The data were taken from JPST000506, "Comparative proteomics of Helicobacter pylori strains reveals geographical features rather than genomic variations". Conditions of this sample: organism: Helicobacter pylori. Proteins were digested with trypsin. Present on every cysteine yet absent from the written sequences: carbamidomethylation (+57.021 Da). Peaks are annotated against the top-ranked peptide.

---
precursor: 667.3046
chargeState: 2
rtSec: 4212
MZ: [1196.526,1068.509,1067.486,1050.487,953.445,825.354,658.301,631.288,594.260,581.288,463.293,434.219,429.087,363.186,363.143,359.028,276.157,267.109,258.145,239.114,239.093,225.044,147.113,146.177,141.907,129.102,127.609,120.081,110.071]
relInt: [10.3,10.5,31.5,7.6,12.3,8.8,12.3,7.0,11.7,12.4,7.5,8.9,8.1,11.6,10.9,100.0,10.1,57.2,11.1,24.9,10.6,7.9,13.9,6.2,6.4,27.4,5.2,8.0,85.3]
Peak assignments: 110.071 Imm-H; 120.081 Imm-F; 129.102 y1-H2O+; 147.113 y1+; 239.114 a2+; 258.145 y2-H2O+; 267.109 b2+; 276.157 y2+; 363.143 b3-H2O+; 363.186 y3+; 434.219 y4+; 581.288 y5+; 594.260 b10++; 658.301 p-H2O++; 825.354 y7+; 953.445 y8+; 1050.487 y9-NH3+; 1067.486 y9+; 1196.526 y10+
Hits:
1) HENKEDFASEK, very high
Monoisotopic mass: 1332.5946 Da
Precursor mass error: +0.0 ppm
Bond coverage: 9 of 10
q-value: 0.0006
Measured neutral mass: 1332.595 Da